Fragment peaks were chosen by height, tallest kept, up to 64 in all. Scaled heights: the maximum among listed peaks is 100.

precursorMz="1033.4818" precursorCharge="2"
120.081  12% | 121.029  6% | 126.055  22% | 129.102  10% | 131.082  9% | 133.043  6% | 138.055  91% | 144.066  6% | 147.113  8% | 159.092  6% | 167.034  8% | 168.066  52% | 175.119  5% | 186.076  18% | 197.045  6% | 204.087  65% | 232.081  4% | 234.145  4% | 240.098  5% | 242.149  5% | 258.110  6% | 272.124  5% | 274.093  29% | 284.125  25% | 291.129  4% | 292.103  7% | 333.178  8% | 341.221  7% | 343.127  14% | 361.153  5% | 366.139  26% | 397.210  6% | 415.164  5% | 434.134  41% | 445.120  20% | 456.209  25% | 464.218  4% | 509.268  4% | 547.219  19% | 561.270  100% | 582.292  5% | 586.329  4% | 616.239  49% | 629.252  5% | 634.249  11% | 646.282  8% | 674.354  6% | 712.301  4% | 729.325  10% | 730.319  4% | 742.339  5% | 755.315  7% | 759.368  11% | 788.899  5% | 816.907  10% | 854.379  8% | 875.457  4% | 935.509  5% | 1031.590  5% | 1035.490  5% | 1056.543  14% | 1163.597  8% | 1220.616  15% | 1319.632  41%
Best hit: [Carbamidomethyl]-TDC[Carbamidomethyl]LSLPSFENAIPMGEK
Probability: 0.70
Neutral mass: 2064.949 Da
Interpreted peaks: 561.270 y5, 616.239 b5-H2O, 434.134 b3, 1319.632 y12, 547.219 b4, 120.081 imm(F), 634.249 b5, 729.325 b6-H2O, 129.102 y1-H2O, 131.082 a1, 333.178 y3, 147.113 y1, 646.282 internal PSFENA, 133.043 imm(C(cam)), 674.354 y6, 415.164 internal PMGE, 361.153 internal C[Carbamidomethyl]LS, 464.218 y4

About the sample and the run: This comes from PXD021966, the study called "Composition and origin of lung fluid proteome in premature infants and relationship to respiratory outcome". In terms of species, the sample is from Homo sapiens. Conditions of this sample: material: blood plasma; clinical group: intubated premature infant with lung injury. Protease for the digest: trypsin. MS/MS on Q Exactive, fragmentation by HCD.